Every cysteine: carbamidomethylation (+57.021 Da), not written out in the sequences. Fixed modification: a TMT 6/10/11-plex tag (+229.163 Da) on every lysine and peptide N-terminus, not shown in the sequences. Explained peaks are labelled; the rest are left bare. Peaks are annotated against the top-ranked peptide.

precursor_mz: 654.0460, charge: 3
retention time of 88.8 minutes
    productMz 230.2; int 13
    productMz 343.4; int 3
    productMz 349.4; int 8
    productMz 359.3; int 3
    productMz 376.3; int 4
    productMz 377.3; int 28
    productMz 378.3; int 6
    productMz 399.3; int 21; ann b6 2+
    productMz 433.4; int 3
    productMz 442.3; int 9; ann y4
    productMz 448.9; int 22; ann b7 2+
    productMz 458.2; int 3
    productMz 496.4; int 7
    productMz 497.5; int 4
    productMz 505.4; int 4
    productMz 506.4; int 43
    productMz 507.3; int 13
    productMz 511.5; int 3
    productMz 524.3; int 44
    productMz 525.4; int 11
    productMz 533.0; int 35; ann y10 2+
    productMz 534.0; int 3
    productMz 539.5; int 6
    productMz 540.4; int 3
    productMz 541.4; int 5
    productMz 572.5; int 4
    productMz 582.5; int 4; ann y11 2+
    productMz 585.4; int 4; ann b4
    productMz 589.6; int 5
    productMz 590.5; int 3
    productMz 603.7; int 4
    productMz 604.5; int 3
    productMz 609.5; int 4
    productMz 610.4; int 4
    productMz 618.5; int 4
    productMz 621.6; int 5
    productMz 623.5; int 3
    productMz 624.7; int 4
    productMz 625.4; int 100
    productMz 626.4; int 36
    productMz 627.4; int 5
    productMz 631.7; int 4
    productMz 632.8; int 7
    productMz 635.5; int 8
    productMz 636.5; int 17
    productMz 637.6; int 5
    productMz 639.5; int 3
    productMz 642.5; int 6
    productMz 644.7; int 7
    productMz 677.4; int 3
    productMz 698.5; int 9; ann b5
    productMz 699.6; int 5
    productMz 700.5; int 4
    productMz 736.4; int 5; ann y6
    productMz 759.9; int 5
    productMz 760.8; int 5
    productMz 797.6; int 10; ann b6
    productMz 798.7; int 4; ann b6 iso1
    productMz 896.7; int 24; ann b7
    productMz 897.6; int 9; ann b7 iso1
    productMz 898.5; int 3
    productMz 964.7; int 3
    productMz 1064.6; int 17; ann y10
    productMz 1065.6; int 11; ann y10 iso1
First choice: QAGVIVVPGSSFFPGLR
How sure: high
Theoretical neutral mass: 1959.1145 Da | Precursor mass error: +0.9 ppm | Intensity explained: 27% | Bonds covered: 6 of 16 | Species: Synechococcus elongatus

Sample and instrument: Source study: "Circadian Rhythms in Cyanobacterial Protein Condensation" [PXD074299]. In terms of species, the sample is from Synechococcus elongatus PCC 7942 = FACHB-805. Recorded for this sample: strain: PCC 7942; time: dusk; extract: insoluble pellet fraction. The peptides result from digestion with trypsin. Precursors were fragmented using CID; instrument: Orbitrap Fusion Lumos. Low-resolution MS/MS; allow 0.5 m/z on fragment masses.